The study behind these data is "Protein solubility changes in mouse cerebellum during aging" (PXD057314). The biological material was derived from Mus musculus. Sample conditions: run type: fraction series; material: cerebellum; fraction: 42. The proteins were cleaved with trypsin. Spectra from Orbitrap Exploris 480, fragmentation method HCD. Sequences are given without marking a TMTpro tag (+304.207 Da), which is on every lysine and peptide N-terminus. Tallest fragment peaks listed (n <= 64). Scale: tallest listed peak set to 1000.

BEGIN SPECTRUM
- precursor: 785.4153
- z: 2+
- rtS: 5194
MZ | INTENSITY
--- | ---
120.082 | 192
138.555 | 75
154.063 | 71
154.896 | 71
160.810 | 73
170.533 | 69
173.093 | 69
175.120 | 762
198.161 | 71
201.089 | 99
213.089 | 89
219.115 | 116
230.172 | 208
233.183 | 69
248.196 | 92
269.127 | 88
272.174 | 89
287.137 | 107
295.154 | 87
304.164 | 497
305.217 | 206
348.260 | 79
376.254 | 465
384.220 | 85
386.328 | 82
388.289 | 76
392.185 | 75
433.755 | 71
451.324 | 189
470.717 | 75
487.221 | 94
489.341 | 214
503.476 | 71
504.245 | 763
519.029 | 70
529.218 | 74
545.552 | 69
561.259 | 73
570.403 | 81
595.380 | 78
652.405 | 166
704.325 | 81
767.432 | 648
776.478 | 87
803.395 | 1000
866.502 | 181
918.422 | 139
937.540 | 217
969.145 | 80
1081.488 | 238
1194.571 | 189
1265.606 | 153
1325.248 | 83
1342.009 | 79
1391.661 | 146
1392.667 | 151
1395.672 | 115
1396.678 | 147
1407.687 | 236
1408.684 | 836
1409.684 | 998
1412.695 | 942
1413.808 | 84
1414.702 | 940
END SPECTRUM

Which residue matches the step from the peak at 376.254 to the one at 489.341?
Gap: 113.087 | Match: leucine or isoleucine (L/I) | Residue mass: 113.084

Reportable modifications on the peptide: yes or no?
No.

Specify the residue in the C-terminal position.
Arginine, i.e. R.

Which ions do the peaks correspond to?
{"y1+ +R": 175.120, "y2+ +E": 304.164, "y4+ +AE": 504.245, "y6+ +AE": 704.325, "y7+ +V": 803.395, "y8+ +D": 918.422, "y9+ +Y": 1081.488, "y10+ +L": 1194.571, "b1+ +A": 376.254, "b2+ +L": 489.341, "b3+ +Y": 652.405, "b4+ +D": 767.432, "b5+ +V": 866.502, "b6+ +A": 937.540, "y2-NH3+": 287.137, "y4-NH3+": 487.221, "a1+": 348.260, "int AE-CO": 173.093, "int AE": 201.089, "int LYD": 392.185, "intact tag": 305.217}

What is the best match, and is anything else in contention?
ALYDVAEAEER, probability 0.99

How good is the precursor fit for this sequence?
Calculated m/z: 785.4076; error: +9.8 ppm.